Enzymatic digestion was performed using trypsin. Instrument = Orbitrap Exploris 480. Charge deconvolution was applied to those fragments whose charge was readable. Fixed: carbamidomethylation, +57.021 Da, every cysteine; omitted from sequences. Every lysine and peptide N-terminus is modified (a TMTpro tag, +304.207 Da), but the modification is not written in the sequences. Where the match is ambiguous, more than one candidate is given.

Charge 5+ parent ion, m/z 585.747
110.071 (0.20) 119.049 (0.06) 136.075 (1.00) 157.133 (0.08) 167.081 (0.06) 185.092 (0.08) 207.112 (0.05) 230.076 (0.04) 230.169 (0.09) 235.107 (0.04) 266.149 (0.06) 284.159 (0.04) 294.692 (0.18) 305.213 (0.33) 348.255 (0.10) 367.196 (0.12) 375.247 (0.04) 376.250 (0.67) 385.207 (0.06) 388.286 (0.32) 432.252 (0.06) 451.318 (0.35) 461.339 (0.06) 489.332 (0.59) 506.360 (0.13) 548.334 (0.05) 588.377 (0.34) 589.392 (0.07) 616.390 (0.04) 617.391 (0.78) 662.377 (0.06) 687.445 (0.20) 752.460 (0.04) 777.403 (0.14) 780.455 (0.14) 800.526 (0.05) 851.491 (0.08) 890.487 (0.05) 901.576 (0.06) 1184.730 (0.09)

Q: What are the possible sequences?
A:
1. AIQYAIDNDKPSVTIVHK | near certain, 99%

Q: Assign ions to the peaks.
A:
m/z 110.071: imm. H
m/z 136.075: imm. Y
m/z 167.081: int PS-H2O
m/z 185.092: int PS
m/z 207.112: int YA-CO
m/z 230.076: int DN
m/z 235.107: int YA
m/z 266.149: int PSV-H2O
m/z 284.159: int PSV
m/z 294.692: y2^2+
m/z 305.213: whole tag
m/z 348.255: a1
m/z 376.250: b1
m/z 385.207: int PSVT
m/z 451.318: y1
m/z 461.339: a2
m/z 489.332: b2
m/z 548.334: int DK
m/z 588.377: y2
m/z 589.392: a3
m/z 617.391: b3
m/z 662.377: int NDK
m/z 687.445: y3
m/z 752.460: a4
m/z 777.403: int DNDK
m/z 780.455: b4
m/z 800.526: y4
m/z 851.491: b5
m/z 901.576: y5
m/z 1184.730: y8